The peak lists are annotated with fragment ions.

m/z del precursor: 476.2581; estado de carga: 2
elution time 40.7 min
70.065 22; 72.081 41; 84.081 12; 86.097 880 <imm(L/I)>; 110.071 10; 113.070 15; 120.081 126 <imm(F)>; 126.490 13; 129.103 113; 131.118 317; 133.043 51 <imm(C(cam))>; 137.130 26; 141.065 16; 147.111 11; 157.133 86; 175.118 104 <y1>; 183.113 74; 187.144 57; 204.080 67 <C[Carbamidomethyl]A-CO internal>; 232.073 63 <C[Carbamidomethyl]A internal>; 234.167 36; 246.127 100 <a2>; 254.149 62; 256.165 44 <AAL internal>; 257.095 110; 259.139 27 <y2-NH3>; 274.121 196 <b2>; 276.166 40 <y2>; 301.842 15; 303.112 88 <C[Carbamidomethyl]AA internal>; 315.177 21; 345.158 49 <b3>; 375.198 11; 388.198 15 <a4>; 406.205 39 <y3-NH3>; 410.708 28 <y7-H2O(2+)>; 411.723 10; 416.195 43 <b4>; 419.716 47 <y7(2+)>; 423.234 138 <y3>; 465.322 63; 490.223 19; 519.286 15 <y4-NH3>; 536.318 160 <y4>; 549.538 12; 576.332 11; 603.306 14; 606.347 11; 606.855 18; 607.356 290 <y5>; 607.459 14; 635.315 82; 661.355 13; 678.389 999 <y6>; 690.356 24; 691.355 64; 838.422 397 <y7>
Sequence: IC[Carbamidomethyl]AALFTR
Posterior probability: 99%
Other candidates: none
PTMs: carbamidomethylation on C2
Elemental formula: C42H70N12O11S
Matched intensity: 74%
Protein match: Exportin-T (SMACR_02296, A0A8S8ZLK7)
Location: 41-48
Protein's organism: Sordaria macrospora
Order not shown by the fragments: none

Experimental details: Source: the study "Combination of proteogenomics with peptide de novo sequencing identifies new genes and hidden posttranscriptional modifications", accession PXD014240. Origin (species): Sordaria macrospora. Recorded for this sample: strain: R19027 (wild type); genotype: wild type; genome: PRJNA391581; material: mycelium; time: 7 days; medium: BMM liquid medium; method: trypsin digestion, pH 8. Proteins were proteolysed with trypsin.